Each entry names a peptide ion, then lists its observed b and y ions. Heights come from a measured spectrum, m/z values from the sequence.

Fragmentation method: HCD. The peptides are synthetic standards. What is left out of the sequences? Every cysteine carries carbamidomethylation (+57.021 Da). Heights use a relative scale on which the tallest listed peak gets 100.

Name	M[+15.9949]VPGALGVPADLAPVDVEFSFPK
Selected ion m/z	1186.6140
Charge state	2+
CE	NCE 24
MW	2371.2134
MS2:
244.17   7 [y2]
247.11   4 [b2]
472.22   8 [b5]
585.31   15 [b6]
625.33   4 [y5]
642.33   16 [b7]
741.40   80 [b8]
816.42   2 [y15^2]
853.45   5 [y7]
951.01   2 [y18^2]
1063.56   95 [y21^2]
1137.60   3 [b12]
1164.59   19 [y10]
1208.63   5 [b13]
1235.63   7 [y11]
1348.71   5 [y12]
1463.74   2 [y13]
1631.83   100 [y15]
1730.90   6 [y16]
1787.92   14 [y17]
1901.01   4 [y18]

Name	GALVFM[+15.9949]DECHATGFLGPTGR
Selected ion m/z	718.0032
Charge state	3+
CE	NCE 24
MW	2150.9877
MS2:
129.07   2 [b2]
175.12   2 [y1]
242.15   43 [b3]
244.13   1 [y5^2]
341.22   17 [b4]
430.24   6 [y4]
487.26   21 [y5]
557.29   2 [y11^2]
600.35   7 [y6]
635.32   1 [b6]
637.31   3 [y12^2]
674.79   1 [b12^2]
701.83   3 [y13^2]
747.41   2 [y7]
759.34   13 [y14^2]
776.83   2 [b14^2]
804.44   9 [y8]
832.86   23 [y15^2]
833.37   18 [b15^2]
905.48   5 [y9]
906.40   100 [y16^2]
955.93   35 [y17^2]
976.52   3 [y10]
1012.47   6 [y18^2]
1113.58   2 [y11]

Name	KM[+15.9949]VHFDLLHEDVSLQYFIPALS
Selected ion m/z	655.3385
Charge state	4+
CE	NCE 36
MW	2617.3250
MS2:
106.05   65 [y1]
110.07   21 [immonium H]
219.13   47 [y2]
276.14   3 [b2]
290.17   2 [y3]
387.22   94 [y4]
387.68   2 [b6^2]
461.22   10 [b11^3]
494.25   2 [b12^3]
512.26   5 [b4]
523.26   10 [b13^3]
560.95   4 [b14^3]
569.30   4 [b9^2]
603.64   22 [b15^3]
633.82   8 [b10^2]
657.99   9 [b16^3]
659.33   7 [b5]
691.33   18 [b11^2]
740.87   20 [b12^2]
774.36   3 [b6]
784.38   49 [b13^2]
840.92   30 [b14^2]
887.44   3 [b7]
904.95   100 [b15^2]
980.51   3 [y17^2]
986.49   49 [b16^2]
1000.53   5 [b8]
1060.02   25 [b17^2]
1116.56   5 [b18^2]

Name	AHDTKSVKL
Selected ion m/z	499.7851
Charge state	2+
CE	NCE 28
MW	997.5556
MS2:
132.10   11 [y1]
260.20   17 [y2]
370.19   3 [b7^2]
434.24   7 [b8^2]
446.30   2 [y4]
553.27   16 [b5]
739.37   100 [b7]
867.47   14 [b8]

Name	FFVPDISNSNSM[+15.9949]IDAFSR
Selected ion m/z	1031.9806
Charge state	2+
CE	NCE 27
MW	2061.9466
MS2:
175.12   2 [y1]
262.15   5 [y2]
295.14   46 [b2]
394.21   7 [b3]
409.22   5 [y3]
480.26   8 [y4]
595.28   8 [y5]
606.29   1 [b5]
629.28   1 [y11^2]
672.80   1 [y12^2]
708.37   3 [y6]
719.38   3 [b6]
729.34   2 [y13^2]
786.85   1 [y14^2]
806.41   1 [b7]
835.38   100 [y15^2]
855.40   2 [y7]
884.91   18 [y16^2]
920.45   1 [b8]
942.43   4 [y8]
958.45   1 [y17^2]
1056.48   4 [y9]
1121.53   1 [b10]
1143.51   6 [y10]
1257.55   6 [y11]
1344.58   16 [y12]
1355.59   1 [b12]
1457.67   3 [y13]
1572.70   2 [y14]
1583.70   1 [b14]
1669.75   22 [y15]
1768.82   1 [y16]

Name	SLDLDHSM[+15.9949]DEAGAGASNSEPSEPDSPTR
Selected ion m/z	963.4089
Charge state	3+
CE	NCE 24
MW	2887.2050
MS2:
175.12   2 [y1]
201.12   1 [b2]
276.17   1 [y2]
316.15   2 [b3]
336.67   2 [y6^2]
373.22   7 [y3]
429.23   1 [b4]
458.20   1 [b8^2]
460.25   10 [y4]
493.23   37 [y9^2]
544.26   1 [b5]
557.75   2 [y10^2]
575.28   1 [y5]
580.23   1 [b10^2]
601.27   1 [y11^2]
615.75   3 [b11^2]
644.26   6 [b12^2]
658.29   1 [y12^2]
672.33   50 [y6]
679.78   6 [b13^2]
681.32   1 [b6]
701.81   3 [y13^2]
708.29   15 [b14^2]
737.33   1 [y14^2]
743.81   9 [b15^2]
765.84   3 [y15^2]
768.35   1 [b7]
787.33   7 [b16^2]
801.36   5 [y16^2]
801.37   5 [y7]
829.87   3 [y17^2]
844.35   4 [b17^2]
887.86   15 [b18^2]
915.39   2 [b8]
952.38   15 [b19^2]
985.46   100 [y9]
1000.91   1 [b20^2]
1030.41   4 [b9]
1044.43   1 [b21^2]
1108.95   4 [b22^2]
1114.50   13 [y10]
1159.46   7 [b10]
1172.98   1 [y23^2]
1201.53   12 [y11]
1230.49   11 [b11]
1230.50   11 [y24^2]
1258.50   1 [b25^2]
1287.52   5 [b12]
1315.58   7 [y12]
1344.55   1 [y26^2]
1358.55   14 [b13]
1402.61   11 [y13]
1415.57   4 [b14]
1473.65   1 [y14]
1486.61   9 [b15]
1530.67   3 [y15]
1573.64   3 [b16]
1687.69   2 [b17]
1774.72   1 [b18]
1903.76   5 [b19]

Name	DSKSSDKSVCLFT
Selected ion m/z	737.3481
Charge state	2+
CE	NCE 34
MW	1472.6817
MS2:
120.07   23 [y1]
203.07   18 [b2]
267.13   100 [y2]
331.16   24 [b3]
374.68   2 [b7^2]
380.22   2 [y3]
418.19   57 [b4]
467.73   7 [b9^2]
505.23   23 [b5]
528.76   1 [y9^2]
540.25   6 [y4]
547.74   24 [b10^2]
572.27   3 [y10^2]
604.28   30 [b11^2]
620.25   39 [b6]
636.32   3 [y11^2]
677.82   7 [b12^2]
679.83   3 [y12^2]
748.35   22 [b7]
835.38   10 [b8]
854.44   3 [y7]
934.45   15 [b9]
969.47   2 [y8]
1056.50   5 [y9]
1094.48   15 [b10]
1143.54   9 [y10]
1207.56   15 [b11]

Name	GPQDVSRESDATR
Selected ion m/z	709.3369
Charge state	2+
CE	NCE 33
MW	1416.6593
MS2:
155.08   5 [b2]
175.12   33 [y1]
276.17   4 [y2]
283.14   3 [b3]
347.20   100 [y3]
398.17   9 [b4]
461.22   3 [y8^2]
462.23   1 [y4]
497.24   5 [b5]
510.76   68 [y9^2]
536.24   1 [b10^2]
549.26   13 [y5]
568.27   8 [y10^2]
571.76   1 [b11^2]
622.28   1 [b12^2]
632.30   4 [y11^2]
678.31   14 [y6]
680.83   4 [y12^2]
740.37   4 [b7]
869.41   7 [b8]
921.44   1 [y8]
956.44   3 [b9]
1071.47   83 [b10]
1142.51   7 [b11]
1243.55   11 [b12]

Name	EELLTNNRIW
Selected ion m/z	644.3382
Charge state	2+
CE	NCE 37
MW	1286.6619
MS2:
205.10   8 [y1]
259.09   64 [b2]
318.18   2 [y2]
372.18   11 [b3]
474.28   5 [y3]
485.26   1 [b4]
586.31   1 [b5]
588.33   12 [y4]
702.37   32 [y5]
803.42   100 [y6]
814.39   2 [b7]
916.50   52 [y7]
970.50   5 [b8]
1029.58   25 [y8]
1158.63   1 [y9]

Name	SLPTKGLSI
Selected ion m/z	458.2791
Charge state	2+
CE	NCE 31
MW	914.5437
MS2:
132.10   9 [y1]
201.12   19 [b2]
219.13   11 [y2]
292.67   3 [b6^2]
349.22   5 [b7^2]
358.22   100 [y7^2]
517.33   19 [y5]
527.32   1 [b5]
584.34   19 [b6]
618.38   24 [y6]
697.42   7 [b7]
715.43   68 [y7]

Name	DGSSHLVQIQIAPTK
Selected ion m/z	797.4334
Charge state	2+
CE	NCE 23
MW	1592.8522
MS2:
147.11   10 [y1]
248.16   3 [y2]
345.21   100 [y3]
416.25   48 [y4]
469.24   2 [b9^2]
484.18   32 [b5]
529.33   13 [y5]
533.27   8 [b10^2]
589.81   5 [b11^2]
597.26   53 [b6]
624.38   31 [y11^2]
625.33   3 [b12^2]
657.39   16 [y6]
667.89   14 [y12^2]
696.33   38 [b7]
711.41   9 [y13^2]
739.92   74 [y14^2]
770.48   14 [y7]
824.39   19 [b8]
898.54   34 [y8]
937.47   18 [b9]
997.60   46 [y9]
1065.53   15 [b10]
1110.69   26 [y10]
1178.62   24 [b11]
1247.75   3 [y11]
1249.65   46 [b12]